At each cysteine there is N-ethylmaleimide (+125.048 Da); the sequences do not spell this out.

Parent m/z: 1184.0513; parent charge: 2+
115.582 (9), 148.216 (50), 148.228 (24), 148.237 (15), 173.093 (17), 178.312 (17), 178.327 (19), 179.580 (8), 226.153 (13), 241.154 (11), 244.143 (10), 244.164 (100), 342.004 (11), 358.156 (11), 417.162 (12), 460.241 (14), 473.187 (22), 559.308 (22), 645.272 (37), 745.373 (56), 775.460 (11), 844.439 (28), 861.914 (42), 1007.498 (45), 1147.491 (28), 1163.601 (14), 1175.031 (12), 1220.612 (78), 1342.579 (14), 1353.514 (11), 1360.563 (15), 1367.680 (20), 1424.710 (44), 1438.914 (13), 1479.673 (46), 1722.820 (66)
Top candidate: TAIDEDPSNGFGGVYVGEVTDPK
Confidence in the match: 99%
Modifications: none
Chemical formula: C103H155N25O39
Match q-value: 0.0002
Peak identities: 173.093 b2, 226.153 y2-H2O, 244.164 y2, 460.241 y4, 473.187 int IDED, 559.308 y5, 645.272 b6, 745.373 y7, 844.439 y8, 861.914 y17++, 1007.498 y9, 1147.491 b11, 1163.601 y11, 1175.031 precursor-H2O++, 1220.612 y12, 1342.579 b14-H2O, 1367.680 y13, 1424.710 y14, 1722.820 y17

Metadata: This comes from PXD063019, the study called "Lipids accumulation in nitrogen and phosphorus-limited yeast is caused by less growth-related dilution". The study covers Yarrowia lipolytica and Rhodotorula toruloides. Experimental condition: strain: IFO0880; material: cells; method: label-free data-dependent acquisition, Orbitrap Fusion Lumos. The sample was digested using trypsin. Fragmentation used: HCD.